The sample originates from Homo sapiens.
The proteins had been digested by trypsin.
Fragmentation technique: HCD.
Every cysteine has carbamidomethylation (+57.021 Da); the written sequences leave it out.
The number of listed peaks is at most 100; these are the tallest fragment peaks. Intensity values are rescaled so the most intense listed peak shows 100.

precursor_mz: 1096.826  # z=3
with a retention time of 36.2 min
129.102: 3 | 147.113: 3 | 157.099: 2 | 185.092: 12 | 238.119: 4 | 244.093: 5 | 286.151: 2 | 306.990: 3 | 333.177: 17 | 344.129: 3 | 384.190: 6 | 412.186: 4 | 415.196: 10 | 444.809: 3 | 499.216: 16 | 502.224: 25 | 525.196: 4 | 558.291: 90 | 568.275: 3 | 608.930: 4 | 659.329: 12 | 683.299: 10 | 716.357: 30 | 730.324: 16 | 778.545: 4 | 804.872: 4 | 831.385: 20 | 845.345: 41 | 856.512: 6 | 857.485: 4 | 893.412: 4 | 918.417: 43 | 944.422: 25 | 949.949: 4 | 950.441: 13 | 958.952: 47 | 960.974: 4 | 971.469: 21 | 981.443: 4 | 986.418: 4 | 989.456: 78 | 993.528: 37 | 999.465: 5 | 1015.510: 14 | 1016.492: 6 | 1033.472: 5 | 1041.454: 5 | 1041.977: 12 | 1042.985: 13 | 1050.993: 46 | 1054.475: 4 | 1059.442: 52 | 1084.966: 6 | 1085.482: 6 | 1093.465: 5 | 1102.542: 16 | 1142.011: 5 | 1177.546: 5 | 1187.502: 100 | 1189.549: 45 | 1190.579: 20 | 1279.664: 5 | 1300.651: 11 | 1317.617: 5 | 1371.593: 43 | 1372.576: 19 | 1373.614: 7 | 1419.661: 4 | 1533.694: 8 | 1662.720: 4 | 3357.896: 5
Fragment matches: y(1) +K 147.113, y(3) +GE 333.177, y(5) +PQ 558.291, y(6) +T 659.329, y(7) +G 716.357, y(8) +D 831.385, y(9) +S 918.417, y(10) +A 989.456, y(11) +I 1102.542, y(12) +S 1189.549, y(13) +Q 1317.617, y(15) +DT 1533.694, y(19)++ 958.952, y(21)++ +PS 1050.993, b(2) +RE 286.151, b(3) +E 415.196, b(4) +S 502.224, b(6) +PM 730.324, b(7) +D 845.345, b(8) +V 944.422, b(9) +D 1059.442, b(10) +Q 1187.502, b(12) +PS 1371.593, b(20)++ 1093.465, y(1)-H2O 129.102, y(19)-H2O++ 949.949, y(19)-NH3++ 950.441, y(21)-H2O++ 1041.977, b(19)-NH3++ 1041.454, b(20)-NH3++ 1084.966, internal SP-CO 157.099, internal SP 185.092, internal DQ 244.093, internal PMD 344.129, internal PSAQ 384.190, internal PQGE 412.186, internal PSAQD 499.216, internal PSPSAQ 568.275
Top hit: REESPMDVDQPSPSAQDTQSIASDGTPQGEK via the M+1 peak (90%)
Formula: C132H211N39O57S | Backbone bonds with an ion: 21 of 30 | Organism: Homo sapiens | Precursor neutral mass: 3287.456 Da (M+1 peak) | Order not shown by the fragments: R1-E2, P5-M6, P11-S12, P13-Q16, D17-T18, P27-Q28, G29-E30